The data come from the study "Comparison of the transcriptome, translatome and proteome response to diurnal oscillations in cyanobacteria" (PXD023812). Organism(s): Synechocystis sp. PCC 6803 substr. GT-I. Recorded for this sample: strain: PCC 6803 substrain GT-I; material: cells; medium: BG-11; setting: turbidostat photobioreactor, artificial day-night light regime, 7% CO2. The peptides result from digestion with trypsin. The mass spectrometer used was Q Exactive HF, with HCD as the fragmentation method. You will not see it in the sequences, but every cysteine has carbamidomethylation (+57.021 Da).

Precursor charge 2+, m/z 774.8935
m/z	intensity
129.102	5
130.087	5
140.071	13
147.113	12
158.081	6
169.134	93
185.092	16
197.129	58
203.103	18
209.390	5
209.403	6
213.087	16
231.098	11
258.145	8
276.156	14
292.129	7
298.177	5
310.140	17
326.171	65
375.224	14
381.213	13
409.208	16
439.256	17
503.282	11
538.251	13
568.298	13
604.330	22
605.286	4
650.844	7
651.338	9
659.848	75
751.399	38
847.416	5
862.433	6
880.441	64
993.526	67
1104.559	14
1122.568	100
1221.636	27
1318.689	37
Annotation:
- 147.11: y1
- 276.16: y2
- 375.22: y3
- 503.28: y4
- 604.33: y5
- 751.40: y6
- 880.44: y7
- 993.53: y8
- 1122.57: y9
- 1221.64: y10
- 1318.69: y11
- 659.85: y11 2+
- 231.10: b2
- 129.10: y1-H2O
- 130.09: y1-NH3
- 258.15: y2-H2O
- 862.43: y7-H2O
- 1104.56: y9-H2O
- 650.84: y11-H2O 2+
- 213.09: b2-H2O
- 310.14: b3-H2O
- 409.21: b4-H2O
- 538.25: b5-H2O
- 651.34: b6-H2O
- 203.10: a2
- 169.13: internal-PV-CO
- 197.13: internal-PV
- 298.18: internal-TPV
- 326.17: internal-PVE
- 439.26: internal-PVEL
- 568.30: internal-PVELE
Likeliest peptide: ETPVELEFTQVEK [99%]
Mass error: +0.4 ppm
Intensity explained: 92%
Backbone bonds with an ion: 11 of 12
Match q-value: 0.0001
Organism: Synechocystis sp.
Residues whose order the peaks leave open: E1-T2